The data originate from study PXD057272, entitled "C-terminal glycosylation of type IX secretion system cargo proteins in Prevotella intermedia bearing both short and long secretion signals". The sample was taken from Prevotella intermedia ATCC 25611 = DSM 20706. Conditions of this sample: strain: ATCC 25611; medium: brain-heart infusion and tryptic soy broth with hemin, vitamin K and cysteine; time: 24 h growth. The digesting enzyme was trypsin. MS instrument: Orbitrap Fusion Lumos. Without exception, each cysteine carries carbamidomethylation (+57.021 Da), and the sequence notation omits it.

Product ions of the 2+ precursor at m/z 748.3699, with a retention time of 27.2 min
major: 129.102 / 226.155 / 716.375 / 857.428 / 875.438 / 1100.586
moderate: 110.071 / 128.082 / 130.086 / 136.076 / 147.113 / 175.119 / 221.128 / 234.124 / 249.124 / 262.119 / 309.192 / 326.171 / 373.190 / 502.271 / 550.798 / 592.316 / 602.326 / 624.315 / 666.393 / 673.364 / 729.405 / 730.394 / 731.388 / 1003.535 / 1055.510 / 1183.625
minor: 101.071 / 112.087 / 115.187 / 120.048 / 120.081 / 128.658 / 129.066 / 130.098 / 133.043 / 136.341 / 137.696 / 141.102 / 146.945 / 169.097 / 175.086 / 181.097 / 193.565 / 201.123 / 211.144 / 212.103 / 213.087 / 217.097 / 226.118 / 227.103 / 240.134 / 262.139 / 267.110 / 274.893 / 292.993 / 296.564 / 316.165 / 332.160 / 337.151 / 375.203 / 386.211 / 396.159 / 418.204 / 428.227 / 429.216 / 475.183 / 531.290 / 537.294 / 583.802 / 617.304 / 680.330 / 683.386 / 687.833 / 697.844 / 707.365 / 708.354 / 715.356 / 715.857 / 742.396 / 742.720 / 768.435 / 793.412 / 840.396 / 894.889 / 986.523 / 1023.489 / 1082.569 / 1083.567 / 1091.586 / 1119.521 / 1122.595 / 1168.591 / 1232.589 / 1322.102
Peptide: TFM[Oxidation]PKW[Oxidation]AAINER, strong, 90%
Calculated monoisotopic mass: 1494.7289 Da
Intensity explained: 49%
Bonds covered: 10 of 11
Precursor neutral mass: 1494.725 Da
Residues whose order the peaks leave open: N10-E11
Interpreted peaks: 175.12 -> y1; 418.20 -> y3; 531.29 -> y4; 602.33 -> y5; 673.36 -> y6; 875.44 -> y7; 1003.54 -> y8; 502.27 -> y8++; 1100.59 -> y9; 550.80 -> y9++; 624.32 -> y10++; 697.84 -> y11++; 249.12 -> b2; 396.16 -> b3; 857.43 -> y7-H2O; 429.22 -> y7-H2O++; 1082.57 -> y9-H2O; 1083.57 -> y9-NH3; 1183.63 -> y10-CH4SO; 592.32 -> y10-CH4SO++; 332.16 -> b3-CH4SO; 221.13 -> a2; 716.38 -> precursor-CH4SO++; 373.19 -> internal-M[Oxidation]PK; 428.23 -> internal-PKW[Oxidation]; 683.39 -> internal-PKW[Oxidation]AAI; 112.09 -> immonium R-NH3; 120.08 -> immonium F